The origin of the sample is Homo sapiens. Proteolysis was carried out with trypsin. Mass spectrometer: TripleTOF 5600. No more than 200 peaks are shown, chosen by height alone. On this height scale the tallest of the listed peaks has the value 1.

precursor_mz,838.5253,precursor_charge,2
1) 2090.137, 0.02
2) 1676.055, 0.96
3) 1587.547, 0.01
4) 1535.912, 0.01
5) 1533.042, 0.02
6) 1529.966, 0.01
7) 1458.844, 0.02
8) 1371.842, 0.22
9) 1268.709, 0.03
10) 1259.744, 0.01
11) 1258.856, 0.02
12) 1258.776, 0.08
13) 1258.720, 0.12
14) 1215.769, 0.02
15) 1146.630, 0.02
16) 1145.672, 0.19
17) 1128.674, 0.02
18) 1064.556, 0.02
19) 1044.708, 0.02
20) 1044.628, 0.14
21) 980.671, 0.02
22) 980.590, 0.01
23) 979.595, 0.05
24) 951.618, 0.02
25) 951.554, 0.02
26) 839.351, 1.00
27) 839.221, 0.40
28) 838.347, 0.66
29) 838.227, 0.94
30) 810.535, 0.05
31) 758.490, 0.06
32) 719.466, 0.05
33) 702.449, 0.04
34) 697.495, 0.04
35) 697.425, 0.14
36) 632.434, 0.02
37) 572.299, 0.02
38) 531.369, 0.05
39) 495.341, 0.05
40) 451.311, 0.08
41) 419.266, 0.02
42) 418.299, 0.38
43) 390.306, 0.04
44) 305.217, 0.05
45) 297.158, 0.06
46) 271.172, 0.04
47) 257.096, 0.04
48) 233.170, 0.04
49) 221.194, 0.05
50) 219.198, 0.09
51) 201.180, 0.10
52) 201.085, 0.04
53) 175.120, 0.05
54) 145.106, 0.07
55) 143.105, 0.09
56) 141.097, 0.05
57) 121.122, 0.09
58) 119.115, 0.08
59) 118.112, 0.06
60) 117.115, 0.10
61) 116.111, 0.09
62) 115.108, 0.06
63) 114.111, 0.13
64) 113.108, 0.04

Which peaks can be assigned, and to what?
113.108 reporter, 114.111 reporter, 115.108 reporter, 116.111 reporter, 117.115 reporter, 118.112 reporter, 119.115 reporter, 121.122 reporter, 175.120 y1, 297.158 internal PAQ, 305.217 whole tag, 390.306 a1, 418.299 b1, 632.434 b3, 719.466 b4, 810.535 y7, 1044.628 y9, 1145.672 y10, 1258.776 y11, 1371.842 b10-NH3, 1676.055 prec

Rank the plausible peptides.
[iTRAQ8plex]-LLTSFLPAQLLR - 99%

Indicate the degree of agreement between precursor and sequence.
The deviation from the calculated m/z of 838.5242 is +1.3 ppm.